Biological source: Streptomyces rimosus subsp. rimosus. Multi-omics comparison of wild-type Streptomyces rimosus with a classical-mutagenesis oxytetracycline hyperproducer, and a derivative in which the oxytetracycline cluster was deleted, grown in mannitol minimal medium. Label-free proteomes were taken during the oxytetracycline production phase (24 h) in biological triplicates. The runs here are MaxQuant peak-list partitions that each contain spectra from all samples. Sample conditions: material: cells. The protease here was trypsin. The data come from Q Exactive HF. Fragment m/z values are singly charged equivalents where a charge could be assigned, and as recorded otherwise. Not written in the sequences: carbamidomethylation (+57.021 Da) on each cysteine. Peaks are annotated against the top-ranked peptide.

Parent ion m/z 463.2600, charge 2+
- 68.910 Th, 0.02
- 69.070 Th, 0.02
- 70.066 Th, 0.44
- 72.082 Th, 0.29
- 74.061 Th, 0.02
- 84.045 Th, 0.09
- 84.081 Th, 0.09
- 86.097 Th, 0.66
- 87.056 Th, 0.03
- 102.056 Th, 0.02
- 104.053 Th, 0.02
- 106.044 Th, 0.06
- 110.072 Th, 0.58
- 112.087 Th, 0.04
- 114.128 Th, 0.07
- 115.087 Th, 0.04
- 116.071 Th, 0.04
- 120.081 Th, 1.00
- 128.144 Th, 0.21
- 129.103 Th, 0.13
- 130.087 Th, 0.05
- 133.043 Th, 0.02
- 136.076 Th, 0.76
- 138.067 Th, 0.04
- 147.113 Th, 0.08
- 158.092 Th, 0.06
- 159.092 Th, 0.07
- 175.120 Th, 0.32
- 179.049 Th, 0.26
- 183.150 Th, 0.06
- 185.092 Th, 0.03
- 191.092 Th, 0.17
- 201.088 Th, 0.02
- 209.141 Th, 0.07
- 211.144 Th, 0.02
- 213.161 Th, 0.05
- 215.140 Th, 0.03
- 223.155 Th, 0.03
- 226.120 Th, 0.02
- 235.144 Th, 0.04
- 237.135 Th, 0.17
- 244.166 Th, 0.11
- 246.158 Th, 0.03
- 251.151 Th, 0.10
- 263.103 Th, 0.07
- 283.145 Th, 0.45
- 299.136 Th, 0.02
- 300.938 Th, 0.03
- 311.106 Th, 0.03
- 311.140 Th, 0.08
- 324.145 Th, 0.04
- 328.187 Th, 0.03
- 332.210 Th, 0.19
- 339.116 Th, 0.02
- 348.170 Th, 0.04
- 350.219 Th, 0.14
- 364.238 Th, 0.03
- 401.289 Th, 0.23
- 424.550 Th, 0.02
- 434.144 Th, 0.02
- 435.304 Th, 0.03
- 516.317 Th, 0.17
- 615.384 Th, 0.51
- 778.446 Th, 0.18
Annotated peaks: {"y1 +R": 175.120, "y3 +LL": 401.289, "y4 +D": 516.317, "y5 +V": 615.384, "y6 +Y": 778.446, "b2 +FY": 311.140, "y1-NH3": 158.092, "a2": 283.145, "VDL internal": 328.187, "imm. V": 72.082, "imm. L/I": 86.097, "imm. R-NH3": 112.087, "imm. F": 120.081, "imm. Y": 136.076}
Plausible peptides:
#1 FYVDLLR (98%)
Modifications: none
Calculated mass: 924.5069 Da
Cleavages seen: 5 of 6
Taxon: Streptomyces rimosus
Observed mass: 924.505 Da